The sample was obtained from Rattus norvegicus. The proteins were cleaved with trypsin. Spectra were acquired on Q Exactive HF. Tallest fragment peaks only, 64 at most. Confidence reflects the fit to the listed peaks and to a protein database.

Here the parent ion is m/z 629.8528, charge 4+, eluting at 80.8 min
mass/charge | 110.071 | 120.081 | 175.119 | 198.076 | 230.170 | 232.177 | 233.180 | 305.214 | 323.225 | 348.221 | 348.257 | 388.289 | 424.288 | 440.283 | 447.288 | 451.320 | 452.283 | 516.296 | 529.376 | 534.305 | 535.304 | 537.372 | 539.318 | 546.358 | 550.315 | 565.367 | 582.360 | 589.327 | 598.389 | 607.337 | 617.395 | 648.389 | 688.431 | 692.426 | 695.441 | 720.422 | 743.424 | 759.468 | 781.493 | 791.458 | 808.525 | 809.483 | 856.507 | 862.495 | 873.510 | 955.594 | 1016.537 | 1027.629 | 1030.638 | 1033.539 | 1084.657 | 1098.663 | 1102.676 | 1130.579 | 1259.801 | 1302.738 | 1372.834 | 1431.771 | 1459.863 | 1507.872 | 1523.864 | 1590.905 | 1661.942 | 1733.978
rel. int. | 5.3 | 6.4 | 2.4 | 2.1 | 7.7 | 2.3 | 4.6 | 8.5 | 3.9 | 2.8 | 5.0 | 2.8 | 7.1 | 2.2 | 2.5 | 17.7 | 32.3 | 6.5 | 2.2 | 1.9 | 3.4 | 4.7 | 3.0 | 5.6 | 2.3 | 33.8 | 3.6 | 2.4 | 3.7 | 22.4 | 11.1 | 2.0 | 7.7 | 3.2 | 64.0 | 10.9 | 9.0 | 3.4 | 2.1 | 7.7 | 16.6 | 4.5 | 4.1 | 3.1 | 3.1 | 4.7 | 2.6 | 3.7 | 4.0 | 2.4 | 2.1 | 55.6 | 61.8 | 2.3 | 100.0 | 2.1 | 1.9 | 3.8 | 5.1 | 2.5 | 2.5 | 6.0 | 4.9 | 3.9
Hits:
1) [TMTpro]-SGTGIAAM[Oxidation]SVMRPELIMK[TMTpro] [about even]
2) [TMTpro]-SGTGIAAMSVM[Oxidation]RPELIMK[TMTpro] [about even]
Protein match: V-type proton ATPase 16 kDa proteolipid subunit c (Atp6v0c, P63081)
Observed mass: 2515.382 Da
Matched peaks for the first candidate: 305.214 whole tag; 451.320 y1; 550.315 b3; 582.360 y2; 589.327 b4-H2O; 607.337 b4; 692.426 a5; 695.441 y3; 720.422 b5; 791.458 b6; 808.525 y4; 862.495 b7; 1033.539 b17^2; 1507.872 y10; 1590.905 y11-CH4SO; 1661.942 y12-CH4SO